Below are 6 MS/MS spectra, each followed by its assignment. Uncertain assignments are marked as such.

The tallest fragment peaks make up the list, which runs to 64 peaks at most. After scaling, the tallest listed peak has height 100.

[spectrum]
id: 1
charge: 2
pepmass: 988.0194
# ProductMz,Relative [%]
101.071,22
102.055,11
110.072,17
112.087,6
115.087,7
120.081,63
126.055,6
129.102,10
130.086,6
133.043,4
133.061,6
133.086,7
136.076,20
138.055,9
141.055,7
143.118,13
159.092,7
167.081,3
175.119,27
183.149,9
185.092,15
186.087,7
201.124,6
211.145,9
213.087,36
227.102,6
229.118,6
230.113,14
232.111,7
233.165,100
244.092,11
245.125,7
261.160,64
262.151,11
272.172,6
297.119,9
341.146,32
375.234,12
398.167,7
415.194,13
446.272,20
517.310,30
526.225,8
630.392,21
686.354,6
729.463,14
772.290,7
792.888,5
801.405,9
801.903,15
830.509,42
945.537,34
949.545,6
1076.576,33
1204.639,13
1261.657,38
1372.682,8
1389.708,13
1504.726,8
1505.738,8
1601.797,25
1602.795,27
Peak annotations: y1 = 175.119, y2 = 262.151, y3 = 375.234, y4 = 446.272, y5 = 517.310, y6 = 630.392, y7 = 729.463, y8 = 830.509, y9 = 945.537, y10 = 1076.576, y11 = 1204.639, y12 = 1261.657, y13 = 1389.708, y15 = 1601.797, y15 2+ = 801.405, b2 = 261.160, y2-NH3 = 245.125, y13-NH3 = 1372.682, y13-H2O 2+ = 686.354, y15-NH3 2+ = 792.888, a2 = 233.165, int(LP-CO) = 183.149, int(PD-CO) = 185.092, int(QG) = 186.087, int(TV) = 201.124, int(LP) = 211.145, int(PD) = 213.087, int(DQ) = 244.092, int(PDQ) = 341.146, int(PDQG) = 398.167, int(PDQGQ) = 526.225, Imm-Q = 101.071, Imm-R-NH3 = 112.087, Imm-F = 120.081, y15 2+ isotope = 801.903, y15 isotope = 1602.795
Top hit: FILPDQGQMDTVIAALSR
Posterior probability: 99%
Precursor error: -0.1 ppm
Organism: Rattus norvegicus

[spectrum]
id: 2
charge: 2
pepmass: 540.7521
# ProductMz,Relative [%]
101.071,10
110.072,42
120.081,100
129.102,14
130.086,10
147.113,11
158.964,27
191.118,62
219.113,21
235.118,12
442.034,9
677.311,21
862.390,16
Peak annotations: y1 = 147.113, y7 = 677.311, y9 = 862.390, b2 = 219.113, y1-H2O = 129.102, y1-NH3 = 130.086, a2 = 191.118, Imm-Q = 101.071, Imm-F = 120.081
Top hit: AFGQGGSEAEK
Posterior probability: 85%
Precursor error: +1.2 ppm

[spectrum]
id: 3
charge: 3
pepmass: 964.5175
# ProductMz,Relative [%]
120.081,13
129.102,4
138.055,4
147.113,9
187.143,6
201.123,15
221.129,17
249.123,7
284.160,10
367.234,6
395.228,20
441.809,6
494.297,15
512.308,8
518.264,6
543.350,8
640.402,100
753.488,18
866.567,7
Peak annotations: y1 = 147.113, y5 = 543.350, y6 = 640.402, y7 = 753.488, y8 = 866.567, b2 = 249.123, y1-H2O = 129.102, b5-H2O = 518.264, a2 = 221.129, int(SL) = 201.123, int(PPTV) = 395.228, int(PPTVV) = 494.297, Imm-F = 120.081
Top hit: TFSSLLC[Carbamidomethyl]ASDAELSETLSLLLPPTVVK
Posterior probability: 60%

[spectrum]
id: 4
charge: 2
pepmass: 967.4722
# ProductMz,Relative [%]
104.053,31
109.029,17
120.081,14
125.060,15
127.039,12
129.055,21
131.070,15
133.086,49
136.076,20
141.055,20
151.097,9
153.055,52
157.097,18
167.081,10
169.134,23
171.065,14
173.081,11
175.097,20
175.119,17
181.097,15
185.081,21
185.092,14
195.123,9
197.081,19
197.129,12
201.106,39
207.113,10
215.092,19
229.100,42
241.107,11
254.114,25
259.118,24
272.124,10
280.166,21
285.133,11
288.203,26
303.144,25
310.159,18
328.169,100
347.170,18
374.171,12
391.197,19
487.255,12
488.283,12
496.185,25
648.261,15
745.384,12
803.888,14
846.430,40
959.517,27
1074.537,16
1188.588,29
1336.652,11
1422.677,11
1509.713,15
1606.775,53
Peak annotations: y1 = 175.119, y2 = 288.203, y4 = 488.283, y6 = 745.384, y7 = 846.430, y8 = 959.517, y9 = 1074.537, y10 = 1188.588, y12 = 1422.677, y13 = 1509.713, y14 = 1606.775, y14 2+ = 803.888, b2 = 229.100, b3 = 328.169, b3-H2O = 310.159, a2 = 201.106, int(PS-CO) = 157.097, int(PS-H2O) = 167.081, int(PV-CO) = 169.134, int(PS) = 185.092, int(PV) = 197.129, int(PSS-H2O) = 254.114, int(PSS) = 272.124, int(PSSFND) = 648.261, Imm-M = 104.053, Imm-F = 120.081
Top hit: MPVPSSFNDITQEAELR
Posterior probability: 99%
Precursor error: +2.4 ppm
Organism: Rattus norvegicus

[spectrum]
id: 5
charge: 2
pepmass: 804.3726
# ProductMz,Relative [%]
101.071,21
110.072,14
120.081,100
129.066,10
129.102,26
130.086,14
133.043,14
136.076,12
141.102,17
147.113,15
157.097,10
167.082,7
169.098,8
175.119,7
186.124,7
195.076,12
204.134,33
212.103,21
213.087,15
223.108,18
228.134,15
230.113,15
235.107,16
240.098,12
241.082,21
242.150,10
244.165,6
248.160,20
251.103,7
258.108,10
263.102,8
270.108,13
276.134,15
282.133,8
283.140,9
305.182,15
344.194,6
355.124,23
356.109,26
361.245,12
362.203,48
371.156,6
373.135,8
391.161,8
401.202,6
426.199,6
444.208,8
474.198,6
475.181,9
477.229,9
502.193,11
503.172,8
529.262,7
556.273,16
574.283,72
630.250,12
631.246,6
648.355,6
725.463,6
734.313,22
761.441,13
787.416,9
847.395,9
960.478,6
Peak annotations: y1 = 147.113, y2 = 248.160, y3 = 305.182, y4 = 477.229, y5 = 574.283, y6 = 734.313, y7 = 847.395, y8 = 960.478, b2 = 258.108, b3 = 373.135, y1-H2O = 129.102, y1-NH3 = 130.086, y5-H2O = 556.273, b2-H2O = 240.098, b2-NH3 = 241.082, b3-H2O = 355.124, b3-NH3 = 356.109, b4-H2O = 502.193, b4-NH3 = 503.172, b5-H2O = 630.250, a1 = 101.071, a2 = 230.113, int(DF-CO) = 235.107, int(QL) = 242.150, int(DF) = 263.102, int(PD[Carbamidomethyl]) = 270.108, int(FQ) = 276.134, int(DFQ) = 391.161, Imm-F = 120.081, Imm-C(cam) = 133.043
Top hit: QEDFQLLC[Carbamidomethyl]PD[Carbamidomethyl]GTK
Posterior probability: 60%

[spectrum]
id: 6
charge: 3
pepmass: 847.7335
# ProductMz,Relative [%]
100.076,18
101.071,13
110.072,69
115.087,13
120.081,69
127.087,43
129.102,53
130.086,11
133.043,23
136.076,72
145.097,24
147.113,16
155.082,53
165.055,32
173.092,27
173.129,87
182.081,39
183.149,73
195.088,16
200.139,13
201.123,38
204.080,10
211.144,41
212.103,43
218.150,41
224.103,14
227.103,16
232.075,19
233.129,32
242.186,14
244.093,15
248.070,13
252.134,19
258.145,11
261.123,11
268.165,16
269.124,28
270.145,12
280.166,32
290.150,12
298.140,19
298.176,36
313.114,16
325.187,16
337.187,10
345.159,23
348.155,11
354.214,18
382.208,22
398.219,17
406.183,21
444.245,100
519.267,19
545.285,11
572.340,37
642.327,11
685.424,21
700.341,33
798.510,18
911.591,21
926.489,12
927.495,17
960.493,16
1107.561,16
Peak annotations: y1 = 182.081, y6 = 700.341, y8 = 960.493, y9 = 1107.561, b2 = 201.123, b3 = 258.145, b4-H2O = 337.187, a2 = 173.129, int(LGP) = 268.165, int(NGP) = 269.124, int(PNL) = 325.187, int(PYS) = 348.155, int(GPNL) = 382.208, int(FIH) = 398.219, int(HGPN) = 406.183, int(FFIH) = 545.285, Imm-H = 110.072, Imm-F = 120.081, Imm-C(cam) = 133.043, Imm-Y = 136.076
Top hit: SLGPYSC[Carbamidomethyl]SSNGPNLFFIHGPNLY
Posterior probability: 90%
Precursor error: -0.3 ppm
Organism: Rattus norvegicus

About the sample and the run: The sample was taken from Rattus norvegicus. Scent marks, urine or clitoral gland extracts diluted in 25 mM ammonium bicarbonate, in-solution trypsin digestion; nanoLC C18 (50 cm) 3-40% acetonitrile gradient, Q Exactive or Q Exactive HF, DDA top-10 HCD, label-free quantification. Proteolytic enzyme: trypsin.